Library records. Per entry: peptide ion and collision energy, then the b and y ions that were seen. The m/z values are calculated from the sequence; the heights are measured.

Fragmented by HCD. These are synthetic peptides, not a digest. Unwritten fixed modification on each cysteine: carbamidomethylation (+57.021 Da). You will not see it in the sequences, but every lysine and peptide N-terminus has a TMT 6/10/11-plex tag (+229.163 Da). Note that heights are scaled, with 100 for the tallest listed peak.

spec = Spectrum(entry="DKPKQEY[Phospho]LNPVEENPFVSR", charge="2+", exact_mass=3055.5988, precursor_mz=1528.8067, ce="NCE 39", peakList=[(175.119,52,"y1"),(262.151,26,"y2"),(345.197,49,"b1"),(361.219,14,"y3"),(508.288,11,"y4"),(605.341,100,"y5"),(702.455,75,"b2"),(719.383,89,"y6"),(848.426,55,"y7"),(942.515,10,"b9++"),(977.469,23,"y8"),(1173.590,48,"y10"),(1287.633,11,"y11"),(1356.712,16,"y18++"),(1413.867,12,"b6")])

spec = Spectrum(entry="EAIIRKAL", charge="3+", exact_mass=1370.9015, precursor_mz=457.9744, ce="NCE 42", peakList=[(132.102,10,"y1"),(203.139,6,"y2"),(358.753,4,"y4++"),(359.213,42,"b1"),(406.763,11,"b5++"),(430.250,100,"b2"),(471.837,3,"y6++"),(507.355,19,"y7++"),(543.334,77,"b3"),(560.397,22,"y3"),(656.418,12,"b4"),(716.498,1,"y4")])

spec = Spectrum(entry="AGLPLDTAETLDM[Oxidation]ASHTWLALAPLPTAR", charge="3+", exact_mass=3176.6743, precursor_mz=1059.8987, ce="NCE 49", peakList=[(175.119,23,"y1"),(246.156,5,"y2"),(301.207,30,"b1"),(358.229,75,"b2"),(444.257,14,"y4"),(471.313,100,"b3"),(557.341,2,"y5"),(568.366,5,"b4"),(654.393,13,"y6"),(655.385,4,"y12++"),(681.450,13,"b5"),(725.430,8,"y7"),(796.477,38,"b6"),(838.515,7,"y8"),(897.524,11,"b7"),(909.552,10,"y9"),(968.561,8,"b8"),(1022.636,5,"y10"),(1097.604,6,"b9"),(1198.652,2,"b10"),(1208.715,6,"y11"),(1309.763,3,"y12"),(1426.763,2,"b12")])

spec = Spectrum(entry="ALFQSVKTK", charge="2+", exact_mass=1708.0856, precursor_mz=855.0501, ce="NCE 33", peakList=[(301.207,80,"b1"),(376.276,51,"y1"),(414.291,100,"b2"),(477.323,38,"y2"),(561.360,53,"b3"),(574.874,16,"y6++"),(616.892,17,"b7++"),(648.408,24,"y7++"),(667.416,25,"b8++"),(689.418,47,"b4"),(704.950,33,"y8++"),(776.450,48,"b5"),(834.581,52,"y3"),(875.519,19,"b6"),(933.650,20,"y4"),(1020.682,46,"y5"),(1148.740,36,"y6"),(1232.777,26,"b7"),(1295.809,46,"y7"),(1333.824,14,"b8"),(1408.893,32,"y8")])

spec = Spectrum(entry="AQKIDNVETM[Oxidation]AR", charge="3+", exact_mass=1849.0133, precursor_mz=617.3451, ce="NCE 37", peakList=[(175.119,62,"y1"),(246.156,9,"y2"),(301.207,20,"b1"),(393.766,17,"b3++"),(429.266,12,"b2"),(450.308,12,"b4++"),(494.239,6,"y4"),(507.821,100,"b5++"),(564.843,33,"b6++"),(614.377,40,"b7++"),(623.282,2,"y5"),(678.898,36,"b8++"),(711.385,2,"y10++"),(729.422,15,"b9++"),(775.414,3,"y11++"),(802.940,4,"b10++"),(836.393,10,"y7"),(838.458,5,"b11++"),(951.420,1,"y8")])

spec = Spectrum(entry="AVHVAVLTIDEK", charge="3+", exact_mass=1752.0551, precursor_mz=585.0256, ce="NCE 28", peakList=[(269.171,14,"b3++"),(318.705,25,"b4++"),(354.224,99,"b5++"),(367.218,2,"y4++"),(376.276,12,"y1"),(400.276,3,"b2"),(403.758,100,"b6++"),(417.742,2,"y5++"),(460.300,29,"b7++"),(474.284,1,"y6++"),(505.318,21,"y2"),(510.824,19,"b8++"),(537.335,13,"b3"),(567.366,2,"b9++"),(620.345,56,"y3"),(624.879,8,"b10++"),(636.403,4,"b4"),(689.401,1,"b11++"),(707.440,8,"b5"),(733.429,28,"y4"),(806.509,6,"b6"),(834.477,35,"y5"),(919.593,3,"b7"),(947.561,13,"y6"),(1046.630,4,"y7"),(1117.667,2,"y8")])

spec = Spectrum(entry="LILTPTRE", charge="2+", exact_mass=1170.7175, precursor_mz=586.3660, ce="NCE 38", peakList=[(148.060,5,"y1"),(304.162,6,"y2"),(343.254,95,"b1"),(405.209,2,"y3"),(456.338,62,"b2"),(502.262,24,"y4"),(512.839,42,"b7++"),(569.422,69,"b3"),(603.310,23,"y5"),(670.470,100,"b4"),(716.394,43,"y6"),(829.478,64,"y7"),(868.570,14,"b6")])

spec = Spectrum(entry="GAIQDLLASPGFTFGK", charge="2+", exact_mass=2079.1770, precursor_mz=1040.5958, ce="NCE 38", peakList=[(287.192,17,"b1"),(358.229,57,"b2"),(376.276,21,"y1"),(433.297,39,"y2"),(471.313,37,"b3"),(580.366,25,"y3"),(599.371,20,"b4"),(681.413,18,"y4"),(714.398,100,"b5"),(827.482,40,"b6"),(828.482,21,"y5"),(885.503,6,"y6"),(940.567,29,"b7"),(982.556,45,"y7"),(1011.604,20,"b8"),(1069.588,17,"y8"),(1098.636,11,"b9"),(1140.625,11,"y9"),(1253.709,5,"y10"),(1366.793,3,"y11"),(1481.820,1,"y12")])

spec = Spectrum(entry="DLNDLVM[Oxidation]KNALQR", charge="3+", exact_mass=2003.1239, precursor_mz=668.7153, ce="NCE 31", peakList=[(175.119,33,"y1"),(345.197,17,"b1"),(659.397,50,"y9++"),(687.351,100,"b4"),(800.435,17,"b5"),(851.484,17,"b11++"),(915.513,17,"b12++")])

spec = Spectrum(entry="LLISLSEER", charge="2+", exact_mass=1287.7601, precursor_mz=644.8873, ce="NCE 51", peakList=[(175.119,87,"y1"),(304.162,44,"y2"),(343.254,100,"b1"),(433.204,2,"y3"),(456.338,80,"b2"),(520.236,5,"y4"),(569.422,33,"b3"),(633.320,4,"y5"),(656.454,30,"b4"),(720.352,8,"y6"),(769.539,2,"b5"),(833.436,3,"y7"),(946.520,4,"y8")])